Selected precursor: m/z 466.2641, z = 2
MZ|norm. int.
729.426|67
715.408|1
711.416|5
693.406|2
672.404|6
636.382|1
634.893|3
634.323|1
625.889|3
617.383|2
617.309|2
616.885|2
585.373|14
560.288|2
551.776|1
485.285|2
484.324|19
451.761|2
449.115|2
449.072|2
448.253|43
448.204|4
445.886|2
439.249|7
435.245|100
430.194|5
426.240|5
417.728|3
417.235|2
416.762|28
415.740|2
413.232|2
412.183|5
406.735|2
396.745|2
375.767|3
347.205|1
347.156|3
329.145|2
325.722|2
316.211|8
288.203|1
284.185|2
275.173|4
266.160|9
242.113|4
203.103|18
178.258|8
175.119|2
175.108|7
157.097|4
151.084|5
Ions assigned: a2 = 175.108 | y1 = 175.119 | b2 = 203.103 | b3-H2O = 242.113 | y5-H2O++ = 284.185 | y2 = 288.203 | b4-H2O = 329.145 | b4 = 347.156 | y8-H2O++ = 406.735 | y8++ = 415.740 | b5-H2O = 430.194 | b5 = 448.204 | y4 = 484.324 | y5 = 585.373 | y6 = 672.404 | y7-H2O = 711.416 | y7 = 729.426
Proposed peptide: TTGSTPVLR
Est. probability: 99%
Modified residues: none | Chemical formula: C39H70N12O14 | Precursor mass error: +0.2 ppm | Share of listed intensity explained: 37% | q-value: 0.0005 | Protein's organism: Homo sapiens | Observed mass: 930.514 Da | Residues the ladder does not order: P6-V7

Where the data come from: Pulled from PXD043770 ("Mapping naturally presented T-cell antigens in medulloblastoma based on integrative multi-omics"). The sample was taken from Homo sapiens. Sample details: material: brain tumor tissue; clinical group: medulloblastoma; extract: HLA class I immunoprecipitation (W6/32). No enzymatic digestion preceded the measurement of these peptides. The fragmentation method was CID, and the measurements were made on Orbitrap Fusion Lumos.